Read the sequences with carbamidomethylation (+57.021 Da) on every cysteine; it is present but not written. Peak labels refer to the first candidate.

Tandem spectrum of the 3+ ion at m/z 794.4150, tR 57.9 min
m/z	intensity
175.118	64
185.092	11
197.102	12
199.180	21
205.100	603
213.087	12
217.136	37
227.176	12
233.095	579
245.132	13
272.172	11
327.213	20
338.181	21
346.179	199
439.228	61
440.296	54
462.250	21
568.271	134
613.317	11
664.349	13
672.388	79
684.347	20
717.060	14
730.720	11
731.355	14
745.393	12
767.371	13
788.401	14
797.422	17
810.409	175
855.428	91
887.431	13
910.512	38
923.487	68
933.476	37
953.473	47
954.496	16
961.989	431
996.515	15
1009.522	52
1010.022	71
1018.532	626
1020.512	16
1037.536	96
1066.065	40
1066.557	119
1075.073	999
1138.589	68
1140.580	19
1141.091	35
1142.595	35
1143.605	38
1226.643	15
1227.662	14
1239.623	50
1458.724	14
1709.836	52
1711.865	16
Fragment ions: {"175.118": "y1", "199.180": "internal LL-CO", "205.100": "a2", "217.136": "internal ML-CO", "227.176": "internal LL", "233.095": "b2", "245.132": "internal ML", "327.213": "internal LGR", "338.181": "y2", "346.179": "b3", "439.228": "y3", "440.296": "internal LLGR", "462.250": "y6²⁺", "568.271": "y4", "613.317": "b11-H2O²⁺", "672.388": "b6", "788.401": "p-H2O³⁺", "810.409": "y5", "855.428": "y13²⁺", "923.487": "y6", "933.476": "y14²⁺", "953.473": "y15-NH3²⁺", "961.989": "y15²⁺", "996.515": "b9-NH3", "1009.522": "y16-H2O²⁺", "1010.022": "y16-NH3²⁺", "1018.532": "y16²⁺", "1020.512": "y7-NH3", "1037.536": "y7", "1066.065": "y17-H2O²⁺", "1066.557": "y17-NH3²⁺", "1075.073": "y17²⁺", "1138.589": "y8", "1140.580": "y18²⁺", "1141.091": "y18²⁺+i", "1142.595": "b10", "1143.605": "b10+i", "1239.623": "y9", "1458.724": "b13", "1709.836": "y13"}
Best match: TMLLGRPPFETTNLK[GG]ETYR (prob. 0.99)
Mods: a diglycine remnant of ubiquitin on K15
Formula: C105H169N29O32S
Precursor mass error: +0.9 ppm
Intensity explained: 95%
Bond coverage: 15 of 18
Measured neutral mass: 2380.223 Da
Termini: one end was not made by the enzyme
Order not fixed by the main ion series: P7-E10

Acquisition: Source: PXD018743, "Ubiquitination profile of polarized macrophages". This one is from Mus musculus. Experimental condition: material: macrophages; treatment: lipopolysaccharide; extract: K-ε-GG ubiquitin remnant peptide enrichment. Proteins were proteolysed with trypsin. The instrument was Q Exactive, and the fragmentation method was HCD.